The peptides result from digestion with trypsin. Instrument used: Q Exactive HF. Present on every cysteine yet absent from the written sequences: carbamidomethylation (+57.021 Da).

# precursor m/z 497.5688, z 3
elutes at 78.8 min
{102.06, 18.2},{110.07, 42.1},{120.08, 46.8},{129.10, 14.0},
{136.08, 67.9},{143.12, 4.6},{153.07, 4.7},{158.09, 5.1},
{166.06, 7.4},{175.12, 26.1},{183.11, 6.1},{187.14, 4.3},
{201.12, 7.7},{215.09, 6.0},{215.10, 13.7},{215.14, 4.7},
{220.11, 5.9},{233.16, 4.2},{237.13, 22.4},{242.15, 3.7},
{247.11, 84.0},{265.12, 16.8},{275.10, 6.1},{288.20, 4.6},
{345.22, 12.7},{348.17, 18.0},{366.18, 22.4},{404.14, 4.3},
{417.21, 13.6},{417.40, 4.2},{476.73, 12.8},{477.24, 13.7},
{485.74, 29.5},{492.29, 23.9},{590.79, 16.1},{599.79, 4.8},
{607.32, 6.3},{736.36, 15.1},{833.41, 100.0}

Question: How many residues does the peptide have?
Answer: It contains 12 residues.

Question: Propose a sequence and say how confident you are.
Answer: EYEVHPEDFGLR
Certainty: 99%

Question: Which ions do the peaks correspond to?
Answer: y1 175.12 | y2 288.20 | y3 345.22 | y4 492.29 | y5 607.32 | y6 736.36 | y7 833.41 | y7^2 417.21 | y8^2 485.74 | y10^2 599.79 | y1-NH3 158.09 | y8-H2O^2 476.73 | y10-H2O^2 590.79 | b2-H2O 275.10 | b3-H2O 404.14 | a1 102.06 | a2 265.12 | internal VH 237.13 | internal EVH-H2O 348.17 | internal EVH 366.18 | immonium H 110.07 | immonium F 120.08 | immonium Y 136.08 | y8-H2O^2 M+1 477.24

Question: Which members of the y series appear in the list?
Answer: y1, y2, y3, y4, y5, y6, y7, y8 and y10.

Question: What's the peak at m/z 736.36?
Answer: m/z 736.36, ion y6, the last 6 residues (EDFGLR), charge 1+.

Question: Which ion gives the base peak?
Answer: You are looking at y7 at m/z 833.41, which corresponds to the last 7 residues (PEDFGLR), charge 1+.